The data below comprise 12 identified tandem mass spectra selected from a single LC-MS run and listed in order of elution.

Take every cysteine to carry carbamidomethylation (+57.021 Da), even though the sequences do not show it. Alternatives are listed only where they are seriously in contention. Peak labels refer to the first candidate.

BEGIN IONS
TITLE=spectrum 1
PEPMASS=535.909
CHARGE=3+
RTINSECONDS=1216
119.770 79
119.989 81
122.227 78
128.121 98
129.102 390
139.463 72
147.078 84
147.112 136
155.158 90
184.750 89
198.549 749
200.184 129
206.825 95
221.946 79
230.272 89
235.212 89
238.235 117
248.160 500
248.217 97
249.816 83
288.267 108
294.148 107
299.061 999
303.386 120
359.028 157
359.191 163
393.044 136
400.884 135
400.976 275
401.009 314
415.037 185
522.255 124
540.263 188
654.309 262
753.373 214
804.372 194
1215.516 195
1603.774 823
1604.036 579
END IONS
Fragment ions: [(129.102, "y1-H2O"), (147.112, "y1"), (248.160, "y2"), (359.191, "y3-H2O"), (522.255, "y4-H2O"), (540.263, "y4"), (654.309, "y5"), (753.373, "y6")]
Proposed peptide: SNHEEQQVNYETK, probability 90%
Observed mass: 1604.705 Da

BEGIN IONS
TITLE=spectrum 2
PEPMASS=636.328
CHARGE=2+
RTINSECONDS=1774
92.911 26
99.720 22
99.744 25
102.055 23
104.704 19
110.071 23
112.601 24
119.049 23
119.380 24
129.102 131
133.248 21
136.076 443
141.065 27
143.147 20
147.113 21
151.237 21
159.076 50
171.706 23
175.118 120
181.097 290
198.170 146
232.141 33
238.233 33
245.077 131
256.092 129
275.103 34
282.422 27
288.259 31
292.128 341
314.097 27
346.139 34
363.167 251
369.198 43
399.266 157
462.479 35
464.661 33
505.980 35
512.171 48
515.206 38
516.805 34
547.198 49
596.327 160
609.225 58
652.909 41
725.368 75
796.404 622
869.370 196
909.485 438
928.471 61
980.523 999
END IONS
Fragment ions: [(102.055, "Imm-E"), (110.071, "Imm-H"), (136.076, "Imm-Y"), (175.118, "y1"), (232.141, "y2"), (275.103, "b2-NH3"), (292.128, "b2"), (346.139, "b3-NH3"), (363.167, "b3"), (369.198, "y3"), (596.327, "y5"), (725.368, "y6"), (796.404, "y7"), (909.485, "y8"), (980.523, "y9")]
Proposed peptide: YQAIAENLHGR, probability 99%
Observed mass: 1270.641 Da

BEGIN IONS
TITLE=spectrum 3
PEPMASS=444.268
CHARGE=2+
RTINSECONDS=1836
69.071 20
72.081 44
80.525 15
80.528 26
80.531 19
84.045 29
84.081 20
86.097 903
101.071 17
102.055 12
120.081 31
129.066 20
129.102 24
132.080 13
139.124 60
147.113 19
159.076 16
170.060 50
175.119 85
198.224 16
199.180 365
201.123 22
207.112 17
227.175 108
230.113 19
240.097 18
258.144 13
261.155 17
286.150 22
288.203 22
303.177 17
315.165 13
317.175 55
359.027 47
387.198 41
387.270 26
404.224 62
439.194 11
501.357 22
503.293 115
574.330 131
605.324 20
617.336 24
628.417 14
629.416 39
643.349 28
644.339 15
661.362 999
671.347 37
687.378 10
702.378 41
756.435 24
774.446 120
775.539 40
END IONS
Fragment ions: [(72.081, "Imm-V"), (84.045, "Imm-Q-NH3"), (86.097, "Imm-L/I"), (101.071, "Imm-Q"), (159.076, "internal SA"), (175.119, "y1"), (199.180, "a2"), (201.123, "internal LS"), (227.175, "b2"), (230.113, "internal TQ"), (258.144, "internal SAV"), (286.150, "y2-NH3"), (303.177, "y2"), (387.198, "y3-NH3"), (404.224, "y3"), (503.293, "y4"), (574.330, "y5"), (643.349, "y6-H2O"), (644.339, "y6-NH3"), (661.362, "y6"), (756.435, "y7-H2O"), (774.446, "y7")]
Proposed peptide: ILSAVTQR, probability 99%
Observed mass: 886.521 Da

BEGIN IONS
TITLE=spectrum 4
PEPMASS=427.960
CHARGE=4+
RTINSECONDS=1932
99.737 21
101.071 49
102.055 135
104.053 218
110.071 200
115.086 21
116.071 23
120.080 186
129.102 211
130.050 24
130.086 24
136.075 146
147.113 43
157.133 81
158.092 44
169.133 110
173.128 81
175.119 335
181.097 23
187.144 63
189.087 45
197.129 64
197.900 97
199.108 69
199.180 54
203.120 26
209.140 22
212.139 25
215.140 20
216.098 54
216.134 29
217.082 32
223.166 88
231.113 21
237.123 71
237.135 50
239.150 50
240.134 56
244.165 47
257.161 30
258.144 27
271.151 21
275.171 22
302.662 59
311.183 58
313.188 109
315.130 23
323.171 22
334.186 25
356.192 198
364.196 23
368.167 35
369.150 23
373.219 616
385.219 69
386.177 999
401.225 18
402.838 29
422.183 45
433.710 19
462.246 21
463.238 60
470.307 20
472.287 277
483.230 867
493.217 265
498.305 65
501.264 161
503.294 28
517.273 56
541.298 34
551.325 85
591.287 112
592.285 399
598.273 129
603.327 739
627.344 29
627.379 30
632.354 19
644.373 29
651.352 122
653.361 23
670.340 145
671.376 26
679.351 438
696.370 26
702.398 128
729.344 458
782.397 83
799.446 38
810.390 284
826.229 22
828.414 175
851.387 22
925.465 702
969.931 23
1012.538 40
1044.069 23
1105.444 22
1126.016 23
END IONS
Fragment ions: [(102.055, "Imm-E"), (120.080, "b2-NH3^2+"), (158.092, "y1-NH3"), (175.119, "y1"), (239.150, "b2-NH3"), (302.662, "y5^2+"), (385.219, "b3"), (401.225, "y3-NH3"), (433.710, "y7^2+"), (470.307, "a4"), (498.305, "b4"), (627.344, "b5"), (696.370, "b6-H2O")]
Proposed peptide: VRELESEFDGESRR, probability 90%
Observed mass: 1707.811 Da
Likely interfering peptide: RNDPPVMVPTR [z=3] - b2 271.151, y3 373.219, b3 386.177, y4 472.287, b4 483.230, y5 603.327, b6 679.351, y6 702.398, y7 799.446, b7 810.390

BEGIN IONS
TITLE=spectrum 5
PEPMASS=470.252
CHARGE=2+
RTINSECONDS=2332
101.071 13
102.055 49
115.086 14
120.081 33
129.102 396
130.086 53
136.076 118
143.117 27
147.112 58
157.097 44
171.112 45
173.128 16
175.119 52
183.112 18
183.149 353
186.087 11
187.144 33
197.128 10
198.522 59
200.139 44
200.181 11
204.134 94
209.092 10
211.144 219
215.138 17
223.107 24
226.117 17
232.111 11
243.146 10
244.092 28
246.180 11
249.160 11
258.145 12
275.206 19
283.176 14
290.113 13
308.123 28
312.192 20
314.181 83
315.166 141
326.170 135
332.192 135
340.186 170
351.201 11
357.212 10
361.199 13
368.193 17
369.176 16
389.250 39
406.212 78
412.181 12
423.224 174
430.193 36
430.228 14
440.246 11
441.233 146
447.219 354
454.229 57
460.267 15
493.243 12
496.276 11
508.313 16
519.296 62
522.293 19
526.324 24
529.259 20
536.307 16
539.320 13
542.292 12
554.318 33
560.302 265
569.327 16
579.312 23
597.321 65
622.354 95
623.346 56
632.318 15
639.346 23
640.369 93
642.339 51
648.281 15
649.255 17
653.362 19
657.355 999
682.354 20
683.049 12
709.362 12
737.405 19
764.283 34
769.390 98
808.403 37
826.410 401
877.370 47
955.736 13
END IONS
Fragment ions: [(129.102, "y1-H2O"), (130.086, "y1-NH3"), (136.076, "Imm-Y"), (143.117, "a2"), (147.112, "y1"), (171.112, "b2"), (246.180, "y2"), (258.145, "b3"), (406.212, "y3"), (519.296, "y4"), (682.354, "y5"), (769.390, "y6"), (808.403, "y7-H2O"), (826.410, "y7")]
Proposed peptide: IGSYLCVK, probability 99%
Observed mass: 938.489 Da
Likely interfering peptide: AKPLETLPIDQGK [z=3] - b2 200.139, y2 204.134, y3 332.192, y4 447.219, b5 539.320, y5 560.302, b6 640.369, y6 657.355

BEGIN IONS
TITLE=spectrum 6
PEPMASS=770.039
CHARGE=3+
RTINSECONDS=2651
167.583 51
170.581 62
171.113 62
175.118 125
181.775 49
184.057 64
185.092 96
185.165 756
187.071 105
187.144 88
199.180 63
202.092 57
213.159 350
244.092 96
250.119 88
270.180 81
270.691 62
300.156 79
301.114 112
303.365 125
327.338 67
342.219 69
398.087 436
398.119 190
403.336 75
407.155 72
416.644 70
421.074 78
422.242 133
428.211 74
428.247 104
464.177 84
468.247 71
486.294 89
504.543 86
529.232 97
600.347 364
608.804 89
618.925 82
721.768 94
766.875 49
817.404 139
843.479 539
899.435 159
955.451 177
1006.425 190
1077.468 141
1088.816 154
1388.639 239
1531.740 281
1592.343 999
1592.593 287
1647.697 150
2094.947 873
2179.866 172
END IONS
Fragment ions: [(175.118, "y1"), (185.165, "a2"), (213.159, "b2"), (270.180, "b3"), (300.156, "internal LGE"), (301.114, "internal GEN"), (407.155, "internal ENY"), (422.242, "y8^2+"), (464.177, "internal GENY"), (600.347, "y6"), (608.804, "y11^2+"), (843.479, "y8"), (955.451, "y17^2+"), (1531.740, "y14")]
Proposed peptide: VLGENYTLSDEEDSRPATVGR, probability 90%
Observed mass: 2307.095 Da

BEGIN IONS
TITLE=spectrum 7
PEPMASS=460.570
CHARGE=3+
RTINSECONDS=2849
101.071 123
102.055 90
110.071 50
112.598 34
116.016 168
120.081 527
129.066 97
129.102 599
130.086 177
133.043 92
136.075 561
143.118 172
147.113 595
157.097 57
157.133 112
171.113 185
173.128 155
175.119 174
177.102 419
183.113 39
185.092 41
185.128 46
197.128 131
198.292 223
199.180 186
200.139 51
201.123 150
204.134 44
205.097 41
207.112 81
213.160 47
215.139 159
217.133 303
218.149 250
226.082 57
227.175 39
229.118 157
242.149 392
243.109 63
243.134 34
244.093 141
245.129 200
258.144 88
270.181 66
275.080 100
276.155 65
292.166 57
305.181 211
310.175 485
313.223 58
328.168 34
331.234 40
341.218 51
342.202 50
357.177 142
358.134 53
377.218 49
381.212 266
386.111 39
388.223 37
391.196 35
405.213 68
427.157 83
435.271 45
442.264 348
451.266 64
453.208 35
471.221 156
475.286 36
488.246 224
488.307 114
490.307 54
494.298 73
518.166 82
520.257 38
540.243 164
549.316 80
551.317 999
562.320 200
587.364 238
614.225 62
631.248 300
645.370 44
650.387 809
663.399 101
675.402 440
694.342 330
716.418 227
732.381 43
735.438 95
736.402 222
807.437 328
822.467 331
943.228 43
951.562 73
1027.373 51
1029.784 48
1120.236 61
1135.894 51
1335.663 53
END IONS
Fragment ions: [(101.071, "Imm-Q"), (129.102, "y1-H2O"), (130.086, "y1-NH3"), (133.043, "Imm-C(cam)"), (136.075, "Imm-Y"), (147.113, "y1"), (201.123, "a2"), (229.118, "b2"), (242.149, "internal GLA"), (270.181, "internal VGL"), (292.166, "y2-H2O"), (310.175, "y2"), (341.218, "internal VGLA"), (357.177, "b3"), (358.134, "internal DQN"), (381.212, "y3"), (405.213, "internal GLAY"), (453.208, "b4-H2O"), (471.221, "b4"), (494.298, "y4"), (518.166, "internal DQNC"), (551.317, "y5"), (614.225, "b5-NH3"), (631.248, "b5"), (650.387, "y6")]
Proposed peptide: IDQNCVVGLAYK, probability 99%
Observed mass: 1378.688 Da

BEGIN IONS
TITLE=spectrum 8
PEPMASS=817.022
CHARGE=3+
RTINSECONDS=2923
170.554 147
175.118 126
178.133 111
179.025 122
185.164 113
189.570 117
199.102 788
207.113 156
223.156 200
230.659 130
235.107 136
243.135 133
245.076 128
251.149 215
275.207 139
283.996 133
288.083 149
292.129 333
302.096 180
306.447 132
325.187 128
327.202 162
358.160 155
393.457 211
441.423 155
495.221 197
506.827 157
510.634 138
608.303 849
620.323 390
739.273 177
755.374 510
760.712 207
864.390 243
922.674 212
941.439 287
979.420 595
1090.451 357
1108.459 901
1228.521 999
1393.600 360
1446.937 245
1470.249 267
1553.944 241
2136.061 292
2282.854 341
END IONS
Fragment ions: [(223.156, "a2"), (243.135, "internal EL"), (245.076, "internal DE"), (251.149, "b2"), (275.207, "y2"), (288.083, "internal DGD"), (302.096, "internal GED"), (358.160, "internal IDE"), (495.221, "b4"), (608.303, "b5"), (620.323, "y5"), (755.374, "b6"), (864.390, "y7"), (941.439, "b8"), (979.420, "y8"), (1090.451, "y9-H2O"), (1108.459, "y9"), (1228.521, "b11"), (1393.600, "y12")]
Proposed peptide: HIDELFGEDGDLEDEDDETKK, probability 99%
Observed mass: 2448.044 Da

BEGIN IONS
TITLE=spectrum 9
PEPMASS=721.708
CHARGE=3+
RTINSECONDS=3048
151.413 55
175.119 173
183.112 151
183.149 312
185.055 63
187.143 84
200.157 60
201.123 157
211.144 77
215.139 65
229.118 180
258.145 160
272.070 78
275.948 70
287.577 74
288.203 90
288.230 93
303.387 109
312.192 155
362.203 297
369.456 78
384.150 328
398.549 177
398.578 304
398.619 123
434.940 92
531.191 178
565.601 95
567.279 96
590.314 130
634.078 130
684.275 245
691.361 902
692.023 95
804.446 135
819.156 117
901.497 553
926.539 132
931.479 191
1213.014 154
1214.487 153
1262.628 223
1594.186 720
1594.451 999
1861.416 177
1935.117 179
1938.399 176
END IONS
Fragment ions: [(201.123, "a2"), (229.118, "b2"), (258.145, "a3"), (312.192, "internal TPI"), (362.203, "y3"), (590.314, "y5"), (691.361, "y6"), (804.446, "y7"), (901.497, "y8"), (1262.628, "b11")]
Proposed peptide: LDGNM(ox)VVRPYTPITLDSQK, probability 90%
Observed mass: 2162.102 Da

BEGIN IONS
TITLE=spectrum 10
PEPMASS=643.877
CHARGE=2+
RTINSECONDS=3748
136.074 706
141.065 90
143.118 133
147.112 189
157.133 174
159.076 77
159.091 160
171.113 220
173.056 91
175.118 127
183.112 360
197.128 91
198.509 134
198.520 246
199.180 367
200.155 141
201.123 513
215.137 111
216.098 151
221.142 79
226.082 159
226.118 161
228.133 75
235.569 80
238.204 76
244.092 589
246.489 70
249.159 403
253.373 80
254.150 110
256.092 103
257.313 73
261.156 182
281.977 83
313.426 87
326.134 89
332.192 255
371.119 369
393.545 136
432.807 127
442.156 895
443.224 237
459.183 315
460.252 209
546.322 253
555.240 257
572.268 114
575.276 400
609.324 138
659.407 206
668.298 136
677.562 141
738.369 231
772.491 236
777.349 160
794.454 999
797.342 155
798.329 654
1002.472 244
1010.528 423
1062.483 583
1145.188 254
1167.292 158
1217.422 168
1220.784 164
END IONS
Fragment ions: [(143.118, "a2"), (147.112, "y1"), (159.091, "Imm-W"), (171.113, "b2"), (201.123, "y2-NH3"), (228.133, "b3"), (332.192, "y3"), (546.322, "y5"), (659.407, "y6"), (772.491, "y7")]
Proposed peptide: VAGTWILTINAK, probability 90%
Observed mass: 1285.739 Da

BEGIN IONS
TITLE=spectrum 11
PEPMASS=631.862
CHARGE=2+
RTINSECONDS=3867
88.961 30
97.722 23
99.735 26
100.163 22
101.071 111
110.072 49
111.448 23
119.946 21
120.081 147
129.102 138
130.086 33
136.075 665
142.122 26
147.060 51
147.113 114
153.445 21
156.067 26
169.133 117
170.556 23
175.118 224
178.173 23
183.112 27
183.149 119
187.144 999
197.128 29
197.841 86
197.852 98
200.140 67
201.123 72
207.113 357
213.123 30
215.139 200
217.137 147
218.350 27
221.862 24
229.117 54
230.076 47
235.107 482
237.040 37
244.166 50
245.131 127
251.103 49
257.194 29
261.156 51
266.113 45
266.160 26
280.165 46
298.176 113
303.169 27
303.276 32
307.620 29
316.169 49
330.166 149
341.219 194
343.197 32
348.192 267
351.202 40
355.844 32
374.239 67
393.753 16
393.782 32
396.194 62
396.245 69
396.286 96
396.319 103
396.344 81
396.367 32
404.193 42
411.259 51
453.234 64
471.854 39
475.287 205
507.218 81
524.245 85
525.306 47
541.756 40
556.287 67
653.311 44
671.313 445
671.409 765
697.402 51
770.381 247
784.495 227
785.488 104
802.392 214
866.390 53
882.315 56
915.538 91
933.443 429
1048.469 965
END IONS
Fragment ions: [(129.102, "y1-H2O"), (130.086, "y1-NH3"), (136.075, "Imm-Y"), (147.113, "y1"), (207.113, "a2"), (235.107, "b2"), (261.156, "y2"), (280.165, "internal PVT-H2O"), (298.176, "internal PVT"), (316.169, "internal ALM"), (348.192, "b3"), (374.239, "y3"), (411.259, "internal LPVT"), (475.287, "y4"), (525.306, "internal PVTLN"), (671.409, "y6"), (784.495, "y7"), (915.538, "y8")]
Proposed peptide: YALMLPVTLNK, probability 99%
Observed mass: 1261.709 Da
Likely interfering peptide: TIDYVFSFDR [z=2] - y1 175.118, b2 215.139, b3 330.166, y4 524.245, y5 671.313, y6 770.381, y7 933.443, y8 1048.469

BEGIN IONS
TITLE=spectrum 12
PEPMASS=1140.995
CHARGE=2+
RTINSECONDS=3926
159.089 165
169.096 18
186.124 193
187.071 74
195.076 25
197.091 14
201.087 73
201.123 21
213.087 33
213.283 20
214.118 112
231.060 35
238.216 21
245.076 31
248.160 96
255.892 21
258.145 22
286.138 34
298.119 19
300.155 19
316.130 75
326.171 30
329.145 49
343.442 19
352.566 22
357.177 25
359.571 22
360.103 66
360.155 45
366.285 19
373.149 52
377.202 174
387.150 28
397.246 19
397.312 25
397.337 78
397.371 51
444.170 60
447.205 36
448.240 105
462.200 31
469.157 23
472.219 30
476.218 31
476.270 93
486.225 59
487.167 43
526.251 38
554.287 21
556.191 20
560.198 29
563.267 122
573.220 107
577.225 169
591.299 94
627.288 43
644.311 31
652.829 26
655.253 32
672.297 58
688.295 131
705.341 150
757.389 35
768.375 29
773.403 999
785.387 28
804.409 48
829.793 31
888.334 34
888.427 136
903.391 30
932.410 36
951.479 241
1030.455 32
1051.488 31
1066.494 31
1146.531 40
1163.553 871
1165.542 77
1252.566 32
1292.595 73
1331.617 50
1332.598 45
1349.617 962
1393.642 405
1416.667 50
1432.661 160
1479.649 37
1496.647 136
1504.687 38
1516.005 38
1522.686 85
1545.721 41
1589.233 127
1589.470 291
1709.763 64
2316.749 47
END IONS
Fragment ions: [(159.089, "Imm-W"), (186.124, "a2"), (197.091, "b2-NH3"), (214.118, "b2"), (258.145, "y2-H2O"), (329.145, "b3"), (360.103, "internal DDE"), (360.155, "internal PDF"), (377.202, "y3"), (444.170, "b4"), (476.270, "y4"), (556.191, "b5-NH3"), (560.198, "internal DEWE"), (591.299, "y5"), (688.295, "internal PDFVND"), (705.341, "y6"), (804.409, "y7"), (888.334, "b7"), (951.479, "y8"), (1066.494, "y9"), (1146.531, "y10-NH3"), (1163.553, "y10"), (1292.595, "y11"), (1393.642, "y12"), (1504.687, "y13-H2O"), (1522.686, "y13")]
Proposed peptide: NVDDEWETEPDFVNDVTEK, probability 99%
Observed mass: 2279.975 Da
Likely interfering peptide: AEVGEWIM(ox)PSNYDPIDAETK [z=2] - b2 201.087, y2 248.160, b3 300.155, b4 357.177, y4 448.240, y5 563.267, b6 672.297, y7 773.403, y8 888.427, b8 932.410, y9 1051.488, y11 1252.566, y12 1349.617, y13 1496.647

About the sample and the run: The origin of the sample is Schistosoma mansoni. Conditions of this sample: material: esophageal fragment of adult worm; time: adult, 45 days after mouse infection. Proteolysis: trypsin. Instrument: Q Exactive HF.